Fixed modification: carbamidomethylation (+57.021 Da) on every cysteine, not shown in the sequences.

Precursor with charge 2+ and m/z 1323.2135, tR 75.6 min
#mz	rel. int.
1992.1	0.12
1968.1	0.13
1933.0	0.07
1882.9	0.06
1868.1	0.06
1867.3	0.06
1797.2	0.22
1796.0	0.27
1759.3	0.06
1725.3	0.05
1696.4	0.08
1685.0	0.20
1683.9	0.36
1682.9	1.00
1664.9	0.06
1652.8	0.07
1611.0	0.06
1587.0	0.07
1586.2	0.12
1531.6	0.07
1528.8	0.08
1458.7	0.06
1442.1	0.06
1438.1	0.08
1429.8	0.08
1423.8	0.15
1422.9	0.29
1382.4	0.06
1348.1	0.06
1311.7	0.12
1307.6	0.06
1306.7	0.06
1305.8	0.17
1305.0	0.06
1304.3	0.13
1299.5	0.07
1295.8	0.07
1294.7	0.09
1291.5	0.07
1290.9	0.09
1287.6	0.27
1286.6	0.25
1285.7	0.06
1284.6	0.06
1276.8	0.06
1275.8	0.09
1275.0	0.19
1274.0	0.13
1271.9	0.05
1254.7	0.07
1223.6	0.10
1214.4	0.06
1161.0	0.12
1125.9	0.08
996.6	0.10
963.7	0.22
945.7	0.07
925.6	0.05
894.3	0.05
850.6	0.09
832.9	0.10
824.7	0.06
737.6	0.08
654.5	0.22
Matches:
1. VPEPSPATALPYPSLEATGLPSVVPR [very strong]
Elemental formula: C121H193N29O37 | Error: +0.5 ppm | Share of listed intensity explained: 49% | Bond coverage: 11 of 25 | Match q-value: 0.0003 | Organism: Mus musculus | Observed mass: 2644.412 Da | Order not shown by the fragments: P2-E3, P4-A7, T8-A9, P11-Y12, P13-L15, G19-L20, P21-R26
Ion assignments: y16 = 1682.9; y16 iso1 = 1683.9; y14 = 1422.9; y17 = 1796.0; y6 = 654.5; b10 = 963.7; y17 iso1 = 1797.2; y14 iso1 = 1423.8; y25(2+) = 1274.0; y19 = 1968.1; b20 = 1992.1; y23(2+) = 1161.0; b12 = 1223.6; y10 = 996.6; b9 = 850.6; y11 = 1125.9; b10-H2O = 945.7; y8 = 824.7; y16-H2O = 1664.9; y9 = 925.6

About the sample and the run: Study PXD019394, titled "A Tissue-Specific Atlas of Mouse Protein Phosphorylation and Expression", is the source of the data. The sample was sourced from Mus musculus. Tissue protein extracts separated by SDS-PAGE (65 µg), gel slices digested in-gel with trypsin; phosphopeptides enriched by SCX fractionation and IMAC; LC-MS/MS on LTQ-Velos-Orbitrap. Sample details: run type: fraction series; material: brain; extract: whole proteome, in-gel tryptic digest; fraction: 9. Digestion was done with trypsin. The fragments were produced by CID. Fragment masses are of low resolution, good to about 0.5 m/z.